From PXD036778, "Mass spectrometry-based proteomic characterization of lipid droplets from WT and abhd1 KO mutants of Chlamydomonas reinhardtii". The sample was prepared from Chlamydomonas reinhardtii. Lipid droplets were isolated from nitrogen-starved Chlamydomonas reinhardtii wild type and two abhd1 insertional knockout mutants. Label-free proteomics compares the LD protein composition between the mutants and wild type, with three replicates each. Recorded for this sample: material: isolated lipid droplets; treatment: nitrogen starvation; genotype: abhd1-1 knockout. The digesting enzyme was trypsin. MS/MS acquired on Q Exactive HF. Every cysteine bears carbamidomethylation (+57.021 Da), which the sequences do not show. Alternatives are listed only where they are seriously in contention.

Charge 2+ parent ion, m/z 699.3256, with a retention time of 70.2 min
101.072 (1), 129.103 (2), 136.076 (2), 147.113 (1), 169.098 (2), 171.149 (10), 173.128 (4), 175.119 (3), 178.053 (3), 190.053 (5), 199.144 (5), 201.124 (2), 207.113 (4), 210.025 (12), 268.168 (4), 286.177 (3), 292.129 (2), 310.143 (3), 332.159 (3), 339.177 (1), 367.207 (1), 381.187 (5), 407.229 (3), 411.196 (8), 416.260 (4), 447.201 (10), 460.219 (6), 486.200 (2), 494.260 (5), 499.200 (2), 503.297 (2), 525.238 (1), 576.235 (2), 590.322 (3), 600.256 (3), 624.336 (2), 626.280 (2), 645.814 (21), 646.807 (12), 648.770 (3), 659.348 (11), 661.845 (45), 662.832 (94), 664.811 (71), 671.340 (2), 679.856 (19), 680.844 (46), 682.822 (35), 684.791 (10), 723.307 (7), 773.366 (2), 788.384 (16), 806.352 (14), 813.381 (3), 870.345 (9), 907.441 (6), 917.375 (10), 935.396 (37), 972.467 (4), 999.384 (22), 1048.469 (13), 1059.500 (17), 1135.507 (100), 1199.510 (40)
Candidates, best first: {"VVSIEM(ox)FEHM(diox)K": 0.90}
Modifications: oxidation on M6 and dioxidation on M10
Elemental formula: C60H96N14O20S2
Precursor mass error: -0.0 ppm
Explained intensity: 36%
Backbone bonds with an ion: 9 of 10
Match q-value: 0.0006
Protein's organism: Chlamydomonas reinhardtii
Labelled peaks: 129.10 = y1-H2O; 147.11 = y1; 171.15 = a2; 199.14 = b2; 268.17 = b3-H2O; 286.18 = b3; 310.14 = y2; 447.20 = y3; 576.24 = y4; 600.26 = y9++; 626.28 = b10++; 723.31 = y5; 806.35 = y6-CH4SO; 870.35 = y6; 935.40 = y7-CH4SO; 999.38 = y7; 1048.47 = y8-CH4SO; 1135.51 = y9-CH4SO; 1199.51 = y9